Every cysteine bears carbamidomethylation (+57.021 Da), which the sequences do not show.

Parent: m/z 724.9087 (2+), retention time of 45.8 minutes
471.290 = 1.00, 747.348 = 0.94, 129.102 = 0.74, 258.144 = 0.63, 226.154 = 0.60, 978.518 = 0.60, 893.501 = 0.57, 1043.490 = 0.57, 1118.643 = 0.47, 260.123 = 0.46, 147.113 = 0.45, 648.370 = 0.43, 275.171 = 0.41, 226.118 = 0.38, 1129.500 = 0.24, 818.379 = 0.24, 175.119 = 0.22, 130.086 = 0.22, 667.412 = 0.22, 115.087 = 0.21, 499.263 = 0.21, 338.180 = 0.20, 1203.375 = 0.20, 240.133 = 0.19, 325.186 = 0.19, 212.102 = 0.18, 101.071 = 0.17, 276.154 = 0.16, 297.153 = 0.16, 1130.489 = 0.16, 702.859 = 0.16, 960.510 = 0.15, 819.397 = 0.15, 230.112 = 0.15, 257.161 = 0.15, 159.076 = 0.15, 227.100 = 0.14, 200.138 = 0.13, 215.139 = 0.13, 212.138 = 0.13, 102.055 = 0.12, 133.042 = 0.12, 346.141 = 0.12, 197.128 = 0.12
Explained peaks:
m/z 147.11: y1
m/z 275.17: y2
m/z 471.29: y4
m/z 667.41: y6
m/z 893.50: y8
m/z 1118.64: y10
m/z 159.08: b2
m/z 230.11: b3
m/z 978.52: b10
m/z 129.10: y1-H2O
m/z 130.09: y1-NH3
m/z 257.16: y2-H2O
m/z 258.14: y2-NH3
m/z 212.10: b3-H2O
m/z 960.51: b10-H2O
m/z 260.12: int SAT
m/z 325.19: int PVQ
m/z 648.37: int PKPEPV
m/z 101.07: imm. Q
m/z 102.06: imm. E
Candidate: ASATPKPEPVPVQK
P(correct): 99%
Mods: none; Theoretical neutral mass: 1447.8035 Da; Mass error: -0.4 ppm; Cleavages seen: 8 of 13; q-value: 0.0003; Precursor neutral mass: 1447.803 Da; Order not shown by the fragments: A1-S2, P5-K6, P7-E8, P9-V10, P11-V12

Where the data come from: The study covers Macaca mulatta and Rattus norvegicus. The sample: material: dorsolateral prefrontal cortex; time: 19.5 years of age; age group: aged, low tau phosphorylation; extract: heat-stable fraction, total lysate (unenriched). Proteolytic enzyme: trypsin. The measurements were made on Q Exactive.